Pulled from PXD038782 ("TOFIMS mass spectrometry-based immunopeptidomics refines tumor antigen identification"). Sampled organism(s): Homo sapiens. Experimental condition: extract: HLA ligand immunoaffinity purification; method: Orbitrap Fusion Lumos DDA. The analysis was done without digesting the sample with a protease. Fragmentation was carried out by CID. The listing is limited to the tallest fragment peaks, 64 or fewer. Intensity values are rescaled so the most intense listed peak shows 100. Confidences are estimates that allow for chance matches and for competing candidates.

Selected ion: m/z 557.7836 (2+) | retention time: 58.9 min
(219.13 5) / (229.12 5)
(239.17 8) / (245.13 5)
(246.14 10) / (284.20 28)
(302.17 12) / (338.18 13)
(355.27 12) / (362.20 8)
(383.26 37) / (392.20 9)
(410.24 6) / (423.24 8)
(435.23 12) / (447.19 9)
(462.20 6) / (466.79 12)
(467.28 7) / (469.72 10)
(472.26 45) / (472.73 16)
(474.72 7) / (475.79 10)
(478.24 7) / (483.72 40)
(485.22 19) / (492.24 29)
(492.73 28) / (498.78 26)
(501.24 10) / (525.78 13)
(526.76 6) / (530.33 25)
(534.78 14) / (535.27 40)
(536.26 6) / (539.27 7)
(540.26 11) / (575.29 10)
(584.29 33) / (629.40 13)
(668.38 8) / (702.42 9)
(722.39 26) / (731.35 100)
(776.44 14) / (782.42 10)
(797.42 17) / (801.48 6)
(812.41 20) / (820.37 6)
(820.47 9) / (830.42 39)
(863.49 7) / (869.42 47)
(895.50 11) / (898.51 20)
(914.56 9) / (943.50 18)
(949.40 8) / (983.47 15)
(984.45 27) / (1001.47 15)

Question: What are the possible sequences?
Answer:
  IGM[Oxidation]EKFFNI: 99%

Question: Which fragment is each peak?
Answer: y2-NH3 229.12, y2 246.14, b4 447.19, int. GM[Oxidation]EK 462.20, y7++ 472.73, b8-NH3++ 483.72, b8++ 492.24, y8-NH3++ 492.73, y8++ 501.24, parent-CH4SO++ 525.78, b5 575.29, y5 668.38, y6 797.42, b7 869.42, b8 983.47, y8-NH3 984.45, y8 1001.47
Probably co-isolated: AVLVFVM[Oxidation]YR (2+, m/z 557.31): b3 284.20, y2 338.18, b4 383.26, y3 485.22, b5 530.33, y4 584.29, b6 629.40, y5 731.35, y6 830.42, y7 943.50